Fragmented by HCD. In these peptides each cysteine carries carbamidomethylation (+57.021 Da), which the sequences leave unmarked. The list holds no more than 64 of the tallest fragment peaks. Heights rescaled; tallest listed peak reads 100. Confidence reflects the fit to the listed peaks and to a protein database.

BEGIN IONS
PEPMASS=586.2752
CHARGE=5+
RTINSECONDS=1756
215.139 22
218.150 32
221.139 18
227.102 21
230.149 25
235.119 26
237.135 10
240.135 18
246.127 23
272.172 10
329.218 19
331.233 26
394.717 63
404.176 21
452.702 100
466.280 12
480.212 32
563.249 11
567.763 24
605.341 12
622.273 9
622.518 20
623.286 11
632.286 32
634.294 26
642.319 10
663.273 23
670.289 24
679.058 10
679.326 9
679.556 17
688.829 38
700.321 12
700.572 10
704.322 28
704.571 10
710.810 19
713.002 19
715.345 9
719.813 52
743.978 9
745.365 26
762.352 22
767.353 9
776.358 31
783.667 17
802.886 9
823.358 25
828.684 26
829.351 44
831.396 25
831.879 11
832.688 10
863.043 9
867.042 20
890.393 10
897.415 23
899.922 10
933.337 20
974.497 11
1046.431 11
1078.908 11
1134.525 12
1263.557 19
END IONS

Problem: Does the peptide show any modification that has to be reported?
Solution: No.

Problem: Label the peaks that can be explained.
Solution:
394.717: y7++
719.813: b12++
829.351: y21+++
688.829: y12++
218.150: y2+
480.212: b12+++
632.286: y11++
776.358: b13++
745.365: y13++
331.233: y3+
230.149: int(TK)
831.396: y15++
567.763: y10++
897.415: b15++
215.139: b2+
1263.557: y11+
329.218: int(TKV)
710.810: b12-H2O++
783.667: y20+++
466.280: int(TKVH)
1134.525: y10+
623.286: y11-H2O++
974.497: y9+
899.922: y16++
237.135: int(VH)
802.886: y14++
767.353: b13-H2O++

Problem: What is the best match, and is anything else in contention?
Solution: LTKVHTECCHGDLLECADDRADLAK (prob. 0.99)

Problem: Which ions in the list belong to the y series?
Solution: y2, y3, y7, y9, y10, y11, y12, y13, y14, y15, y16, y20 and y21.

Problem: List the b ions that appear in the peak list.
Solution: b2, b12, b13 and b15.